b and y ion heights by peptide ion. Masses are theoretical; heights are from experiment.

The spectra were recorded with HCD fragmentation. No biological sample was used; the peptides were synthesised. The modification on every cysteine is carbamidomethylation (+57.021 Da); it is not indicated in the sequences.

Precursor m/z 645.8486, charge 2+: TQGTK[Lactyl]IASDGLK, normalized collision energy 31
147.113 = 19 y1
230.114 = 72 b2
260.197 = 2 y2
287.135 = 16 b3
317.218 = 28 y3
388.183 = 6 b4
430.230 = 1 b8^2
432.245 = 10 y4
452.261 = 6 y8^2
502.785 = 1 y9^2
516.254 = 1 b10^2
519.277 = 23 y5
588.299 = 4 b5
590.314 = 60 y6
595.325 = 6 y11^2
701.383 = 2 b6
703.398 = 43 y7
772.420 = 2 b7
903.515 = 19 y8
1004.562 = 17 y9
1061.584 = 100 y10

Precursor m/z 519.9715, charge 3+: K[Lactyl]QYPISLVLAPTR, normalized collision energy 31
175.119 = 23 y1
187.113 = 15 y3^2
279.174 = 4 y5^2
329.182 = 30 b2
373.219 = 40 y3
395.211 = 5 b6^2
444.257 = 65 y4
492.245 = 21 b3
557.341 = 100 y5
557.829 = 1 b9^2
589.298 = 15 b4
656.409 = 26 y6
702.382 = 11 b5
769.493 = 9 y7
789.414 = 14 b6
856.525 = 6 y8
902.498 = 12 b7
1001.567 = 2 b8

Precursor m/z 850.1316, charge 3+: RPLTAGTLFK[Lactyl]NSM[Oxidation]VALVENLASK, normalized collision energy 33
147.113 = 31 y1
234.145 = 16 y2
305.182 = 18 y3
522.308 = 10 y10^2
532.309 = 12 y5
661.352 = 21 y6
679.875 = 18 b12^2
697.399 = 14 b7
760.420 = 34 y7
810.483 = 27 b8
873.504 = 29 y8
944.522 = 61 b17^2
944.541 = 61 y9
957.552 = 100 b9
1043.609 = 22 y10
1157.668 = 37 b10
1196.643 = 19 y22^2
1271.711 = 24 b11

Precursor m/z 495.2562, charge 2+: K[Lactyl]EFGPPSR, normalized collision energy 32
175.119 = 62 y1
228.632 = 1 y4^2
316.158 = 3 b5^2
330.166 = 39 b2
359.204 = 8 y3
408.200 = 2 b7^2
456.257 = 25 y4
513.278 = 48 y5
534.256 = 3 b4
631.309 = 1 b5
660.346 = 100 y6
728.361 = 3 b6
789.389 = 41 y7
815.393 = 2 b7

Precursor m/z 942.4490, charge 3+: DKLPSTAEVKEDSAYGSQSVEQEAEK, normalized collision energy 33
147.113 = 38 y1
244.129 = 46 b2
357.213 = 53 b3
476.235 = 34 y4
733.336 = 90 y6
832.405 = 31 y7
919.437 = 100 y8
1191.549 = 80 y11
1354.612 = 46 y12

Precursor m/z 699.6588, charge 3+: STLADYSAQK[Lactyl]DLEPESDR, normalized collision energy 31
175.119 = 60 y1
189.087 = 15 b2
302.140 = 46 y5^2
377.178 = 14 y3
480.717 = 1 y8^2
488.235 = 12 b5
506.221 = 9 y4
569.275 = 3 b10^2
580.775 = 4 y9^2
603.273 = 100 y5
626.788 = 4 b11^2
651.298 = 14 b6
683.330 = 17 b12^2
723.839 = 1 y12^2
732.316 = 34 y6
747.852 = 1 b13^2
845.400 = 17 y7
960.427 = 20 y8
1005.469 = 1 y17^2
1137.542 = 4 b10
1160.543 = 7 y9
1252.569 = 4 b11
1288.602 = 2 y10
1494.696 = 2 b13

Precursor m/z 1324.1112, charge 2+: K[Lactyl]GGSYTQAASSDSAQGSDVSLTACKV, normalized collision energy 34
246.181 = 98 y2
258.145 = 56 b2
315.166 = 100 b3
402.198 = 85 b4
565.262 = 25 b5
666.309 = 20 b6
711.848 = 19 y14^2
865.405 = 36 b8
936.442 = 27 b9

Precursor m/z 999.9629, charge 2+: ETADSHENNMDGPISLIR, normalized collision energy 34
175.119 = 41 y1
288.203 = 10 y2
401.287 = 5 y3
488.319 = 15 y4
641.253 = 9 b6
698.456 = 8 y6
748.370 = 18 y13^2
755.477 = 100 y7
770.295 = 9 b7
791.886 = 16 y14^2
870.504 = 19 y8
884.338 = 9 b8
884.918 = 7 y16^2
1001.545 = 19 y9
1115.588 = 24 y10
1229.631 = 41 y11
1244.448 = 11 b11
1358.673 = 35 y12
1495.732 = 6 y13
1582.764 = 6 y14

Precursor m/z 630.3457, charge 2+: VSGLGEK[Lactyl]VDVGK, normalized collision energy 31
147.113 = 6 y1
187.108 = 33 b2
204.134 = 38 y2
244.129 = 38 b3
303.203 = 28 y3
357.213 = 7 b4
414.235 = 1 b5
418.230 = 31 y4
423.732 = 1 y7^2
452.243 = 11 y8^2
508.785 = 16 y9^2
517.298 = 19 y5
528.782 = 1 b10^2
537.295 = 4 y10^2
543.277 = 4 b6
557.293 = 5 b11^2
580.812 = 4 y11^2
717.414 = 26 y6
743.393 = 6 b7
842.462 = 2 b8
846.457 = 12 y7
903.478 = 100 y8
957.489 = 5 b9
1016.562 = 9 y9
1056.557 = 1 b10
1073.584 = 30 y10
1160.616 = 23 y11

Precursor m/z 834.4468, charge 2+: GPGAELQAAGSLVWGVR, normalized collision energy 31
175.119 = 100 y1
212.103 = 41 b3
283.140 = 50 b4
331.209 = 66 y3
412.183 = 20 b5
472.769 = 18 y9^2
508.288 = 17 y10^2
517.288 = 26 y4
525.267 = 24 b6
572.317 = 18 y11^2
616.357 = 23 y5
653.325 = 61 b7
795.400 = 14 b9
873.494 = 36 y8
1015.568 = 92 y10
1143.627 = 94 y11
1256.711 = 67 y12
1456.791 = 20 y14
1513.812 = 5 y15

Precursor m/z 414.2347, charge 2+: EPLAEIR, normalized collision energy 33
175.119 = 100 y1
227.103 = 100 b2
288.203 = 36 y2
340.187 = 35 b3
411.224 = 39 b4

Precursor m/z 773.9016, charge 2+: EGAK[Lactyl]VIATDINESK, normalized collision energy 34
147.113 = 6 y1
187.071 = 6 b2
234.145 = 11 y2
258.108 = 5 b3
363.187 = 4 y3
458.225 = 29 b4
477.230 = 31 y4
557.293 = 13 b5
590.314 = 20 y5
670.377 = 2 b6
705.341 = 9 y6
806.389 = 29 y7
877.426 = 68 y8
990.510 = 100 y9
1089.579 = 51 y10
1289.695 = 5 y11